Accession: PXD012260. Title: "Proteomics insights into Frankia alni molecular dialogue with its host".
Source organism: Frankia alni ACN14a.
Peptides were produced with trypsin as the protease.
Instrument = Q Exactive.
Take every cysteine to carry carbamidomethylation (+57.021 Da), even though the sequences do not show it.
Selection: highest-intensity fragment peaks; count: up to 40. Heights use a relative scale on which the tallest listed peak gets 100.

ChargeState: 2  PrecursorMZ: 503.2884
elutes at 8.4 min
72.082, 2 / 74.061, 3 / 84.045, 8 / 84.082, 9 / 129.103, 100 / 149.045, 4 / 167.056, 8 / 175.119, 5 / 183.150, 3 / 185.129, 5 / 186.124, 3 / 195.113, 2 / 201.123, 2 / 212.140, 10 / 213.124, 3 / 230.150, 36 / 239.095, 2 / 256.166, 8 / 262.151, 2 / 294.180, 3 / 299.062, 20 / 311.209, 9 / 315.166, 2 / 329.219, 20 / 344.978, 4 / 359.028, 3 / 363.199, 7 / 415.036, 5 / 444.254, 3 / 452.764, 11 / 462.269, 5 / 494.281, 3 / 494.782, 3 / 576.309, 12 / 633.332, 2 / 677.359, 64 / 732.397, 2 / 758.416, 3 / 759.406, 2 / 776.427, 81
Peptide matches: {"TKVTNVTSR": 0.99}
Mods: none; Calculated monoisotopic mass: 1004.5615 Da; Precursor mass error: +0.8 ppm; Explained intensity: 62%; Bond coverage: 8 of 8; Neutral mass: 1004.562 Da
Peak identities: 72.08 immonium V | 74.06 a_1 | 84.08 immonium K-NH3 | 175.12 y_1 | 201.12 VT internal | 212.14 b_2-H2O | 213.12 b_2-NH3 | 230.15 b_2 | 262.15 y_2 | 311.21 b_3-H2O | 315.17 VTN internal | 329.22 b_3 | 363.20 y_3 | 444.25 y_4-H2O | 452.76 y_8++ | 462.27 y_4 | 494.28 precursor-H2O++ | 494.78 precursor-H2O++ M+1 | 576.31 y_5 | 677.36 y_6 | 758.42 y_7-H2O | 759.41 y_7-NH3 | 776.43 y_7